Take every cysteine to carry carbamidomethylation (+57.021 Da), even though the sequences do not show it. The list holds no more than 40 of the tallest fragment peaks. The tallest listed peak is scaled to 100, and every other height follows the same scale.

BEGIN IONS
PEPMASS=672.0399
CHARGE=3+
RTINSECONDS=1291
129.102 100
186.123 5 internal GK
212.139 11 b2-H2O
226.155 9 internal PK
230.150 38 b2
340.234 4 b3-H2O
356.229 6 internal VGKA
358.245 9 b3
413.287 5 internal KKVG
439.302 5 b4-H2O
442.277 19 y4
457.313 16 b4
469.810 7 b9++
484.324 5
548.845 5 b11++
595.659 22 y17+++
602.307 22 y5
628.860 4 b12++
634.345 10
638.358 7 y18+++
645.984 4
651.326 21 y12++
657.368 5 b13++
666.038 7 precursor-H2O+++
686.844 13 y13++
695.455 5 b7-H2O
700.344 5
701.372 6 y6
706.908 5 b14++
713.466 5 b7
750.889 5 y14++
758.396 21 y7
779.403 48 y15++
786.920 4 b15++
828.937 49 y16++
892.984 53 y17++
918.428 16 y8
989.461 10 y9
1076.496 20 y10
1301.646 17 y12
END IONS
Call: TKKVGKAPKSACGVCPGRL
Confidence: 99%
PTMs: only the fixed ones; Theoretical neutral mass: 2013.0976 Da; Matched intensity: 80%; Cleavages seen: 14 of 18; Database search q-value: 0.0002; Source protein: Large ribosomal subunit protein eL34 (RPL34, P49207); Location: 35-53; Organism: Homo sapiens

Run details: Material from Homo sapiens was analysed. The study asks whether arginines in the RG-rich regions of the human RNA-binding protein PRRC2B are methylated. HA-tagged PRRC2B was immunoprecipitated from transfected HEK 293T cells, digested with chymotrypsin and analysed by LC-MS/MS to map methylated arginines. Anti-HA immunoprecipitation from HEK 293T cells; S-trap digestion with chymotrypsin, reduction and alkylation, Oasis HLB cleanup; nanoAcquity nanoLC on Q Exactive Plus, DDA Top10; Proteome Discoverer search for arginine methylation. Conditions of this sample: strain: HEK 293T; extract: chymotrypsin digest. Digestion was done with chymotrypsin. Method used for fragmentation: HCD.